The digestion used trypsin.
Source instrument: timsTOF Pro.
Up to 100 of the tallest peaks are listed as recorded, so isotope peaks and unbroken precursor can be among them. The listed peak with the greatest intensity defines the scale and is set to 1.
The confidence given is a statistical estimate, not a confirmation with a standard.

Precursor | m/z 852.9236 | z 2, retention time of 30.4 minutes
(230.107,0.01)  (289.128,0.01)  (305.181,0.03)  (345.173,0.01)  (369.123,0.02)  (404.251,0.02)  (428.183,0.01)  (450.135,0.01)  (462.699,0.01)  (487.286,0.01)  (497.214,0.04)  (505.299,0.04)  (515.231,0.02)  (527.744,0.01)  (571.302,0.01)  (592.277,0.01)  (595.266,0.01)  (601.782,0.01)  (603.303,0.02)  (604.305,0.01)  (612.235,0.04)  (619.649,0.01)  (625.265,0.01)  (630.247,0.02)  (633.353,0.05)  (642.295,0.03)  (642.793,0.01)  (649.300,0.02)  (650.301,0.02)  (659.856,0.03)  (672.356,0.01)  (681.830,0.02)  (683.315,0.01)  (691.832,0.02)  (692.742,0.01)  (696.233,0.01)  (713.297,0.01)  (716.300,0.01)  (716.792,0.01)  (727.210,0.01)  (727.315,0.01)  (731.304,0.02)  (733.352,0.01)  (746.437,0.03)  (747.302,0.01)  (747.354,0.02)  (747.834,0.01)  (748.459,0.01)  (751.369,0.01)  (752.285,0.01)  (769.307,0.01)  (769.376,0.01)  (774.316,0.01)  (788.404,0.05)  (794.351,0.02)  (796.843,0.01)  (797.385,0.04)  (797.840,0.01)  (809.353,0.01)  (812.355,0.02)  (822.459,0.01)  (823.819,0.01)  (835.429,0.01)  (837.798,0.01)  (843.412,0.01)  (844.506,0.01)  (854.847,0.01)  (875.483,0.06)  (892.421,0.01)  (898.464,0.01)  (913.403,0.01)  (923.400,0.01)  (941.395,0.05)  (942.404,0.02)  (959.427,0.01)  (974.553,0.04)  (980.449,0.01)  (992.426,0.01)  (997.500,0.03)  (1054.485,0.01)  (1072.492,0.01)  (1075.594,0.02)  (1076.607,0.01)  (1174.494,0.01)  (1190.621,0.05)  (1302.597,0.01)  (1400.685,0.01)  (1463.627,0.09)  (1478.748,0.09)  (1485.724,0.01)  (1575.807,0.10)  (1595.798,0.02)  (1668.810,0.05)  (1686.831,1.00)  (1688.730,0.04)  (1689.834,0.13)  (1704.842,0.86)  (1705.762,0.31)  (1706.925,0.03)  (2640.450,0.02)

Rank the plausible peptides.
  EPC[Carbamidomethyl]KDTVEIQTVTGK	firm, 99%

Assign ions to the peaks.
1704.842 -> precursor, 1575.807 -> y14, 1478.748 -> y13, 875.483 -> y8, 1190.621 -> y11, 788.404 -> y14^2, 941.395 -> b8-H2O, 633.353 -> y6, 505.299 -> y5, 612.235 -> b5-H2O, 974.553 -> y9, 497.214 -> b4-H2O, 305.181 -> y3, 746.437 -> y7, 659.856 -> y12^2, 642.295 -> b11-H2O^2, 369.123 -> b3-H2O, 942.404 -> b8-H2O M+1, 515.231 -> b4, 1075.594 -> y10, 731.304 -> b6, 812.355 -> b7-H2O, 404.251 -> y4, 691.832 -> b12-H2O^2, 630.247 -> b5, 959.427 -> b8, 642.793 -> b11-H2O^2 M+1, 713.297 -> b6-H2O, 751.369 -> b13^2, 1072.492 -> b9, 527.744 -> b9-H2O^2, 487.286 -> y5-H2O, 1400.685 -> b12, 1054.485 -> b9-H2O, 592.277 -> b10-NH3^2, 345.173 -> internal KDT

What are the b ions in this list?
b4, b5, b6, b8, b9, b12 and b13.

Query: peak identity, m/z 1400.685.
The ion b12 gives the peak at m/z 1400.685; it corresponds to the first 12 residues (EPCKDTVEIQTV), charge 1+.

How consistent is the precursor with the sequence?
Theory gives m/z 852.9273; the error is then -4.3 ppm.

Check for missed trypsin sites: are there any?
Total missed: 1 (after K4).